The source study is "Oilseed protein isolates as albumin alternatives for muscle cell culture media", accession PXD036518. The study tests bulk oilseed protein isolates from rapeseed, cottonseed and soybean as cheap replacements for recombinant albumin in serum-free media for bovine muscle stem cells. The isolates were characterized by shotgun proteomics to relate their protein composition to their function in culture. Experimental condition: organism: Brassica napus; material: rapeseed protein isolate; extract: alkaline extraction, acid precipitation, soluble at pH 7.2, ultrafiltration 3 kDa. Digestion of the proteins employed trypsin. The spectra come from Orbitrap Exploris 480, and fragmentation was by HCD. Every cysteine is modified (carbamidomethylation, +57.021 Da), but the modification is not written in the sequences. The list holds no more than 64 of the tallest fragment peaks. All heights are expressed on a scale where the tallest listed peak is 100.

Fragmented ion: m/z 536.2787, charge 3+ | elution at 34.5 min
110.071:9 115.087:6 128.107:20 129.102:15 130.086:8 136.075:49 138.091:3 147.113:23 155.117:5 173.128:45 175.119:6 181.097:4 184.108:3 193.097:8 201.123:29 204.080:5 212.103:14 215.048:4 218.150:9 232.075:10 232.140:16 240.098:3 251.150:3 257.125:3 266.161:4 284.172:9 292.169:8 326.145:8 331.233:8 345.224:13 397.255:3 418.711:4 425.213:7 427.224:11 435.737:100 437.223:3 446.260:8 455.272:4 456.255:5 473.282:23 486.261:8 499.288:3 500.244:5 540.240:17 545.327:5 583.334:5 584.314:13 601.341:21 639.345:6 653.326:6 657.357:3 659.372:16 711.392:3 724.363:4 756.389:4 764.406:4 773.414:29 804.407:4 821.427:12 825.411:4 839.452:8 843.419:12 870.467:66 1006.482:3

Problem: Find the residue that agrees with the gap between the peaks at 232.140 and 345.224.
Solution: Observed difference: 113.084. Matching residue: leucine or isoleucine (L/I). Residue mass: 113.084.

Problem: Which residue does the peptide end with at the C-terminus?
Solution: Arginine (R).

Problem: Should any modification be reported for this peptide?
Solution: Negative.

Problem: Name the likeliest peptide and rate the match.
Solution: KEQLGTEGYQQIGR
Estimated confidence: 0.99

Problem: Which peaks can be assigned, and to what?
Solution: {"136.08": "immonium Y", "175.12": "y1", "232.14": "y2", "345.22": "y3", "455.27": "y4-H2O", "456.26": "y4-NH3", "473.28": "y4", "499.29": "b4", "584.31": "y5-NH3", "601.34": "y5", "639.35": "b6-H2O", "657.36": "b6", "764.41": "y6", "804.41": "y7-NH3", "821.43": "y7", "825.41": "b8-H2O", "843.42": "b8", "1006.48": "b9"}
Probably mixed in: VTPNNVDIAK, 2+, precursor 535.80. Ions: y1 147.11, b2 201.12, y2 218.15, y3 331.23, y4 446.26, y5 545.33, y6 659.37, y7 773.41, y8 870.47